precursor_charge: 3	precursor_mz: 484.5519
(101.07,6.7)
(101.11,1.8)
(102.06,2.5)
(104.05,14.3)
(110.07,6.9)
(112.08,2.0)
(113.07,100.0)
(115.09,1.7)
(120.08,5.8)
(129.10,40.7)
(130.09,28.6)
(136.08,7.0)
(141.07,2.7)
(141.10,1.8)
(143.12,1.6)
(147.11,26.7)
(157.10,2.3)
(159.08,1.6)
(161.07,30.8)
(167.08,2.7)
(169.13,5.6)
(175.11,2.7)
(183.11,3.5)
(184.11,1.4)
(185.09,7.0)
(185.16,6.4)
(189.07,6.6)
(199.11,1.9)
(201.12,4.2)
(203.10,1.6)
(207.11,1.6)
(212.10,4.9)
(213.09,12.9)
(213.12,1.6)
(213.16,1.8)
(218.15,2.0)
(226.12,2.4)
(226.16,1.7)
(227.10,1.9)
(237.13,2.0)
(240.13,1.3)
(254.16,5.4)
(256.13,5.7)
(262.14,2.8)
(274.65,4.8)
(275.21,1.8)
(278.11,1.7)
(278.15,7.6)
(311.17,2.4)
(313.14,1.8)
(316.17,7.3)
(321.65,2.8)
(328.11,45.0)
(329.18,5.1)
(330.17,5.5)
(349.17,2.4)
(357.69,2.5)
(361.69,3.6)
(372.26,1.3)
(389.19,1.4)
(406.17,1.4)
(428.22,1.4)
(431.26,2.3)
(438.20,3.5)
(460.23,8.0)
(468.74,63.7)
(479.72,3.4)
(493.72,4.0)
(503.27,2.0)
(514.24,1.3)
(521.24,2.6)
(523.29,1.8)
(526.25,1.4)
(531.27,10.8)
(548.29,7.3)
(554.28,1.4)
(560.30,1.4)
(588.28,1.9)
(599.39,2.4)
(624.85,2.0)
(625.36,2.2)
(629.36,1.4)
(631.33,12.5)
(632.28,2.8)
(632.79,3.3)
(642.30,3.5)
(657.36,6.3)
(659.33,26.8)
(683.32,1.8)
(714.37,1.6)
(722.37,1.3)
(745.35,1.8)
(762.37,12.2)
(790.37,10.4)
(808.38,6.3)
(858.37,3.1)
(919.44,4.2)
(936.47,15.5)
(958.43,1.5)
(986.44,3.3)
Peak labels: 147.11 = y1+ +K | 278.15 = y2+ +M | 683.32 = y5+ +YNQ | 936.47 = y7+ +PR | 468.74 = y7++ | 526.25 = y8++ +D | 189.07 = b2+ +GM | 129.10 = y1-H2O+ | 130.09 = y1-NH3+ | 389.19 = y3-NH3+ | 919.44 = y7-NH3+ | 460.23 = y7-NH3++ | 161.07 = a2+ | 328.11 = internal-PDD | 406.17 = internal-YNQ | 531.27 = internal-PRYN | 659.33 = internal-PRYNQ | 790.37 = internal-PRYNQM | 101.07 = immonium Q | 101.11 = immonium K | 104.05 = immonium M | 136.08 = immonium Y
Call: GMPDDPRYNQMK [99%]
PTMs: none
Monoisotopic mass: 1450.6333 Da
Explained intensity: 50%
Backbone bonds with an ion: 6 of 11
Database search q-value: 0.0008
Protein: SWI/SNF-related matrix-associated actin-dependent regulator of chromatin subfamily A member 4 (Smarca4, Q3TKT4)
Protein positions: 83-94
Species: Mus musculus

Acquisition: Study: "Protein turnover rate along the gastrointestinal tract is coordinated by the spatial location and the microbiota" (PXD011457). This sample is of Mus musculus origin. Experimental condition: fraction: SAX fraction pH 11. The protein sample was treated with trypsin for digestion. Fragmentation method: HCD.